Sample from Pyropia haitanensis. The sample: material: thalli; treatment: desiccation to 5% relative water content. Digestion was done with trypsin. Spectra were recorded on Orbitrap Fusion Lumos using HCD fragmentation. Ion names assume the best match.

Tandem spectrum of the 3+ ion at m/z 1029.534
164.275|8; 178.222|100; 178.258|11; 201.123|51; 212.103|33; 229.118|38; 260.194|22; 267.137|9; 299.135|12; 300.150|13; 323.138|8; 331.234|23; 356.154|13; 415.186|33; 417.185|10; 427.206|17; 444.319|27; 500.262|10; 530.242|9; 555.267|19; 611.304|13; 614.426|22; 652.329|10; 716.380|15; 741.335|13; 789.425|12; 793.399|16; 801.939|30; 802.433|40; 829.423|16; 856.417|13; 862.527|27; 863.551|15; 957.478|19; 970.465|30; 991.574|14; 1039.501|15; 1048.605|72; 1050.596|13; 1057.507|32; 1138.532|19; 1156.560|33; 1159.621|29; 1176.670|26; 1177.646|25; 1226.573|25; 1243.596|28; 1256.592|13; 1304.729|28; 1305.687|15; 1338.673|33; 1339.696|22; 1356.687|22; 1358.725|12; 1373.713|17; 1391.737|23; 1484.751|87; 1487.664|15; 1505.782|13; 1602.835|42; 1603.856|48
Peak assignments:
mz,ion
260.194,y2
331.234,y3
444.319,y4
614.426,y6
862.527,y8
991.574,y9
1048.605,y10
1176.670,y11
1304.729,y13
1391.737,y14
1505.782,y15
1602.835,y16
801.939,y16^2
229.118,b2
300.150,b3
415.186,b4
970.465,b9
1057.507,b10
1156.560,b11
1243.596,b12
1356.687,b13
1484.751,b14
1159.621,y11-17
793.399,y16-17^2
611.304,b6-18
1039.501,b10-18
1138.532,b11-18
1338.673,b13-18
1256.592,b25-18^2
201.123,a2
212.103,internal-PN
299.135,internal-PNS
356.154,internal-PNSG
Leading candidate: DLADITGFHSVSLQPNSGAQGEFTGLLAIK (confident)
Chemical formula: C137H216N36O45
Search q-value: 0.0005
From protein: Uncharacterized protein (I4F81_010392, A0ACC3CCR9)
Location: 590-619